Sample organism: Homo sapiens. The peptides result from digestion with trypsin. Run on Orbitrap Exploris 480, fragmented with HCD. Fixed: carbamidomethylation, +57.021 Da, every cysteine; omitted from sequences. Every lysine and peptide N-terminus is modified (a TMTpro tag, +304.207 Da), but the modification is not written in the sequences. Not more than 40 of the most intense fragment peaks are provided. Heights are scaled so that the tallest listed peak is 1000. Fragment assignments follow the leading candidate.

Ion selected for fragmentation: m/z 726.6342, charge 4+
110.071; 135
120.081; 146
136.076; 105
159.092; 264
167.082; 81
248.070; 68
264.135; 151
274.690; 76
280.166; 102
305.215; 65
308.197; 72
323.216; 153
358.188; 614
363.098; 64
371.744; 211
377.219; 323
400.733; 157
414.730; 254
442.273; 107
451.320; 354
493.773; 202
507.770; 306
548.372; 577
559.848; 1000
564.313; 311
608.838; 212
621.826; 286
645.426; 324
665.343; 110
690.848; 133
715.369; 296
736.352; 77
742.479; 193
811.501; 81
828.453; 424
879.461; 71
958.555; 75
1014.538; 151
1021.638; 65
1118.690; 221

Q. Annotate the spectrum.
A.
ion	m/z
y8-H3PO4++	559.848
b4++	358.188
y2	548.372
b5	828.453
y1	451.320
y3	645.426
b7++	564.313
b6++	507.770
b4	715.369
b8++	621.826
imm(W)	159.092
b5++	414.730
y8-H3PO4	1118.690
y8++	608.838
y4++	371.744
y4	742.479
y3++	323.216
b6	1014.538
imm(H)	110.071
b9++	665.343
b1	442.273
y5-H3PO4	811.501
b10-H2O++	736.352
y2++	274.690
PPL internal	308.197
SC internal	248.070
tag ion	305.215
y7-H3PO4	1021.638
DSC internal	363.098

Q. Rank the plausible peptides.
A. {"HGTDLWLDSCVVPPLS[Phospho]PPPK": 0.99}

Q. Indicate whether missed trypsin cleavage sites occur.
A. No, none.

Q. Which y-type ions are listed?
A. y1, y2, y3, y4 and y8.